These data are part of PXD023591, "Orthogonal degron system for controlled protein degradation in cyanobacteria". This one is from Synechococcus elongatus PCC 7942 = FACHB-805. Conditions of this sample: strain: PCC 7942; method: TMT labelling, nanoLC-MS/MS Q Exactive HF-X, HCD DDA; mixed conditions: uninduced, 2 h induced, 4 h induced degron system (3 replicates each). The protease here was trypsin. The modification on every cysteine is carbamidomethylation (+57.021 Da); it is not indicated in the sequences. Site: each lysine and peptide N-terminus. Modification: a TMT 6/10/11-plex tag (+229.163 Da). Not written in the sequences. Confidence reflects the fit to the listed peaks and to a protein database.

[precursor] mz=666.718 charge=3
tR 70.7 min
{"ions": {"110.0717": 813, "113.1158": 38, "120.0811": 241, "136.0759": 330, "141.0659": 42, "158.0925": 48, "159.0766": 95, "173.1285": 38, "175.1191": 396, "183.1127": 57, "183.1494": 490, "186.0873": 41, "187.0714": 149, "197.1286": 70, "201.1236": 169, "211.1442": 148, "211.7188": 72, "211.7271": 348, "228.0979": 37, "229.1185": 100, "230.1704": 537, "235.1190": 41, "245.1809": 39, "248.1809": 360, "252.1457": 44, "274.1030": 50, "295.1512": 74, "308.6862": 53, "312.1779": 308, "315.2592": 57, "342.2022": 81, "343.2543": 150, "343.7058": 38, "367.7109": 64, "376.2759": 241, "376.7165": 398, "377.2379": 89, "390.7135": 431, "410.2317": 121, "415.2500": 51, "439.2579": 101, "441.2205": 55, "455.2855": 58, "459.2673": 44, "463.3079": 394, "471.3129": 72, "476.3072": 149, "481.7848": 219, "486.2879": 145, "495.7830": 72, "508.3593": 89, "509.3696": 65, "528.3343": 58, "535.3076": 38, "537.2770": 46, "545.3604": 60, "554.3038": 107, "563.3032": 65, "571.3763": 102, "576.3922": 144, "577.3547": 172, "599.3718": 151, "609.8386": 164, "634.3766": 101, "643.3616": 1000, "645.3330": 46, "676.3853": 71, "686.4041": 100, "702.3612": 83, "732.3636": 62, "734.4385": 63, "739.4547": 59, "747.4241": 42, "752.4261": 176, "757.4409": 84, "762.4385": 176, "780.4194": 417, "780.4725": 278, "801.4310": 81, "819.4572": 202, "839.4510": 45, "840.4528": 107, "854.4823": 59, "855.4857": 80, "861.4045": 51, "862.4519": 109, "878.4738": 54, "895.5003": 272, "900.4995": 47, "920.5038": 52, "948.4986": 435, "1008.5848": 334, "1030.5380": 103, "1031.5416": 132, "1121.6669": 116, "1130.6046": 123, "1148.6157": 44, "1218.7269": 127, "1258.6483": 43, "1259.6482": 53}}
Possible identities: {"LQGDHPIIDLILEHR": "99%"}
PTMs: only the fixed ones
Molecular formula: C87[13C]4H149N24[15N]O25
Calculated mass: 1997.1261 Da
Cleavages seen: 13 of 14
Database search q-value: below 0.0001
Measured neutral mass: 1997.132 Da
Ions assigned: y1 175.1191, y2 312.1779, y3 441.2205, y4 554.3038, y6 780.4725, y7 895.5003, y8 1008.5848, y9 1121.6669, y10 1218.7269, b1 343.2543, b2 471.3129, b3 528.3343, b4 643.3616, b5 780.4194, b5++ 390.7135, b7++ 495.7830, b9++ 609.8386, y1-NH3 158.0925, y2-NH3 295.1512, y4-NH3 537.2770, y7-NH3 878.4738, a1 315.2592, a5 752.4261, internal-IID 342.2022, internal-PIID 439.2579, internal-IIDL 455.2855, Imm-H 110.0717, cleaved tag 230.1704
Probable co-eluting peptide: GQALSASADIDYLSK/3 at m/z 666.37, with y1 376.2759, b2 415.2500, y2 463.3079, b3 486.2879, y3 576.3922, b4 599.3718, b5 686.4041, y4 739.4547, b6 757.4409, y5 854.4823, b9 1030.5380, b11 1258.6483